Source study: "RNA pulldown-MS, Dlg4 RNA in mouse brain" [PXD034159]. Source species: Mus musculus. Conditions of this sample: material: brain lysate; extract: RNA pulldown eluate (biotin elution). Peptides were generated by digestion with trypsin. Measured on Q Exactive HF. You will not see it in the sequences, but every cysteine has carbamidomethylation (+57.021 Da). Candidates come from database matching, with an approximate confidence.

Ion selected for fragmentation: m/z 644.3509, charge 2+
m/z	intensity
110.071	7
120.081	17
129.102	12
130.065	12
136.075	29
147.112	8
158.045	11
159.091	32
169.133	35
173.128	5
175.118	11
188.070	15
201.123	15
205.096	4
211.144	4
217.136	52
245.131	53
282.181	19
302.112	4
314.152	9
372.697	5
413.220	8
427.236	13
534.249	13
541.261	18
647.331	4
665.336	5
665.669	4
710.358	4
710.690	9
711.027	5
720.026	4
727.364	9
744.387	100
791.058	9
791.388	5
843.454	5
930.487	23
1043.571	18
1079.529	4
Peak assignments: [(147.112, "y1 +K"), (534.249, "y5"), (647.331, "y6 +L"), (744.387, "y7 +P"), (372.697, "y7²⁺"), (843.454, "y8 +V"), (930.487, "y9 +S"), (1043.571, "y10 +L"), (245.131, "b2 +LM"), (129.102, "y1-H2O"), (727.364, "y7-NH3"), (427.236, "b4-H2O"), (217.136, "a2"), (173.128, "internal LS-CO"), (201.123, "internal LS"), (211.144, "internal PL"), (541.261, "internal PLTND")]
Best candidate: LMLSVPLTNDGK (0.99)
Modified residues: none | Elemental formula: C56H98N14O18S | Theoretical neutral mass: 1286.6904 Da | Matched intensity: 58% | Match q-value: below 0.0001 | Protein's organism: Mus musculus | Neutral mass: 1286.687 Da | Stretches of unproven order: L1-M2, T8-G11